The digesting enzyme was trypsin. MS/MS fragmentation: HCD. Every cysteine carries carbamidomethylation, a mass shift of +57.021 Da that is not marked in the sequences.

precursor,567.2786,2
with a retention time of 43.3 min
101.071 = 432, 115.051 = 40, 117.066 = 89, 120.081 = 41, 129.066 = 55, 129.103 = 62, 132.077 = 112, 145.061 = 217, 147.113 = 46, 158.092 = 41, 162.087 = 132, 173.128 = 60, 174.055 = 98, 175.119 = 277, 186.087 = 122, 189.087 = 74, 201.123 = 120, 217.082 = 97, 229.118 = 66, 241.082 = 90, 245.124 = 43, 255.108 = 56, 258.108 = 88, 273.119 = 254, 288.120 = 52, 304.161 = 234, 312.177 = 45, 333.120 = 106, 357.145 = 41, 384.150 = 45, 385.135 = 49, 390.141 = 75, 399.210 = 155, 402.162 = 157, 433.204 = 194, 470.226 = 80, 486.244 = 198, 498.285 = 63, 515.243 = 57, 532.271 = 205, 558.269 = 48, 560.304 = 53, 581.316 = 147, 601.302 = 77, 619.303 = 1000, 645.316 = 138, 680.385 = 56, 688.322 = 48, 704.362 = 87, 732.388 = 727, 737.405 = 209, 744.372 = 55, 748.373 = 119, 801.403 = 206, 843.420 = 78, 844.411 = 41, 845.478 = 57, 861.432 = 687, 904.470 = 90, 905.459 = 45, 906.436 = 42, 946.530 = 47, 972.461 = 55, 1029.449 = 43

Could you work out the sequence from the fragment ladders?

Precursor record: m/z 567.2786 | charge 2+ | neutral mass 1132.543 Da.

y series from the C-terminal end, starting value H2O + H+ (19.018):
y1 175.119: +156.101 = R
y2 304.161: +129.042 = E
y3 433.204: +129.043 = E
y4 532.271: +99.067 = V
y5 619.303: +87.032 = S
y6 732.388: +113.085 = L/I
y7 861.432: +129.044 = E
From the last y ion to the intact peptide (MH+): 272.12 = a gap (residues unknown)

b fragments, read from the N-terminus, starting with one proton (1.007):
b2 145.061: +144.054 = a gap that could be G + S
b3 273.119: +128.058 = Q
b4 402.162: +129.043 = E
b5 515.243: +113.081 = L/I

Together the steps give [gap 144.054]QELSVEER, with each open stretch written as its mass. L = Leu or Ile.

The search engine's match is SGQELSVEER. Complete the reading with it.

The gap of 144.054 is SG, calculated 144.053.
Whole peptide: calculated 1132.536 Da, measured 1132.543.

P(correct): 99%
Identified fragments: y1 = 175.119, y2 = 304.161, y3 = 433.204, y4 = 532.271, y5 = 619.303, y6 = 732.388, y7 = 861.432, b2 = 145.061, b3 = 273.119, b4 = 402.162, b5 = 515.243, y1-NH3 = 158.092, y7-H2O = 843.420, y7-NH3 = 844.411, y8-NH3 = 972.461, y8-H2O 2+ = 486.244, b3-H2O = 255.108, b4-H2O = 384.150, b4-NH3 = 385.135, a2 = 117.066, a3 = 245.124, prec-H2O 2+ = 558.269, internal LS-CO = 173.128, internal GQ = 186.087, internal LS = 201.123, internal VE = 229.118, internal QE = 258.108, imm(Q) = 101.071